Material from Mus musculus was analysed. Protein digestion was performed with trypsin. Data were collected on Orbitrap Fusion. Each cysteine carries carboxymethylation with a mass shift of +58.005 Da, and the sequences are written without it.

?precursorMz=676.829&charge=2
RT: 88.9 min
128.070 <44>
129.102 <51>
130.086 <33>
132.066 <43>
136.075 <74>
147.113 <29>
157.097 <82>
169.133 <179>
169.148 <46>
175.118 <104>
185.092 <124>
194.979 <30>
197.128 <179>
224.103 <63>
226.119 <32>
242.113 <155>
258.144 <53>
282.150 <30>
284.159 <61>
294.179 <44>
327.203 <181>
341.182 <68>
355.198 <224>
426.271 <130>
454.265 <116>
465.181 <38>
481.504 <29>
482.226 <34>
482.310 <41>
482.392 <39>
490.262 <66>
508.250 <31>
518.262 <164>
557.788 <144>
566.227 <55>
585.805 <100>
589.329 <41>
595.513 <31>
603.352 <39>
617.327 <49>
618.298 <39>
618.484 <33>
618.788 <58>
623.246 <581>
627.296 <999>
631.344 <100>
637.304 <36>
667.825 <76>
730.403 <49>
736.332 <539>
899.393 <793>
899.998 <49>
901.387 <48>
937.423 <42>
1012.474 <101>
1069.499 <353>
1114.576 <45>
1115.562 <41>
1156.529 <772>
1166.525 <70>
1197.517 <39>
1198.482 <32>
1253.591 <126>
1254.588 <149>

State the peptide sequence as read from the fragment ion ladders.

Charge 2+ and m/z 676.829 put the neutral mass of the precursor at 1351.643 Da.

The y ladder begins at 19.018 (water plus a proton) and is read from the C-terminus:
y1 175.118: +156.100 = R
y3 465.181: +290.063 = a gap (could be C(+58.01) + E, in either order)
y4 566.227: +101.046 = T
y5 623.246: +57.019 = G
y6 736.332: +113.086 = L/I
y7 899.393: +163.061 = Y
y8 1012.474: +113.081 = L/I
y9 1069.499: +57.025 = G
y10 1156.529: +87.030 = S
y11 1253.591: +97.062 = P
MH+ exceeds the last y ion by 99.06, corresponding to V

Reading the b ions from the N-terminus, with a proton (1.007) as the start:
b2 197.128: +196.121 = a gap (could be P + V, in either order)
b3 284.159: +87.031 = S
b4 341.182: +57.023 = G
b5 454.265: +113.083 = L/I
b6 617.327: +163.062 = Y
b7 730.403: +113.076 = L/I

Reading, N- to C-terminus: VPSGLYLGT(290.063 Da)R (unresolved stretches are given as masses). Leu and Ile weigh the same, so both are written L.

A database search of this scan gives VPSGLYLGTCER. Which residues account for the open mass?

- C[+58.0055]E: calculated 290.057, observed 290.063
Peptide mass: 1351.644 Da (calculated).

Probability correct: 99%
Matched peaks: {"175.118": "y1", "465.181": "y3", "566.227": "y4", "623.246": "y5", "736.332": "y6", "899.393": "y7", "1012.474": "y8", "1069.499": "y9", "1156.529": "y10", "1253.591": "y11", "627.296": "y11++", "197.128": "b2", "284.159": "b3", "341.182": "b4", "454.265": "b5", "617.327": "b6", "730.403": "b7", "618.298": "y11-H2O++", "618.788": "y11-NH3++", "169.133": "a2", "426.271": "a5", "667.825": "p-H2O++", "157.097": "internal-PS-CO", "185.092": "internal-PS", "224.103": "internal-PSG-H2O", "242.113": "internal-PSG", "258.144": "internal-SGL", "355.198": "internal-PSGL", "518.262": "internal-PSGLY", "631.344": "internal-PSGLYL", "136.075": "immonium Y", "1254.588": "y11 13C"}